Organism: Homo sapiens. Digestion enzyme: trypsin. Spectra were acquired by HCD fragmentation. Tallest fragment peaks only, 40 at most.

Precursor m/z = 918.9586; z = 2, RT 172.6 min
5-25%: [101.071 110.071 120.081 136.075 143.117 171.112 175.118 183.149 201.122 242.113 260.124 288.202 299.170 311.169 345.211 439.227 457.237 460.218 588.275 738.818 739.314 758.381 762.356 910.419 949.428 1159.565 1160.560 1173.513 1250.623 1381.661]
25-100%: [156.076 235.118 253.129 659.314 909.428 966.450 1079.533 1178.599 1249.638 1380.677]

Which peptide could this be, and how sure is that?
AVQSAMAVIGFSEEEIR (99%)

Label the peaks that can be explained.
[(966.450, "y8"), (1079.533, "y9"), (1249.638, "y11"), (1178.599, "y10"), (1380.677, "y12"), (909.428, "y7"), (659.314, "b7"), (143.117, "a2"), (175.118, "y1"), (288.202, "y2"), (439.227, "b5-H2O"), (120.081, "imm(F)"), (762.356, "y6"), (299.170, "b3"), (588.275, "b6"), (171.112, "b2"), (101.071, "imm(Q)"), (457.237, "b5"), (949.428, "y8-NH3"), (758.381, "b8")]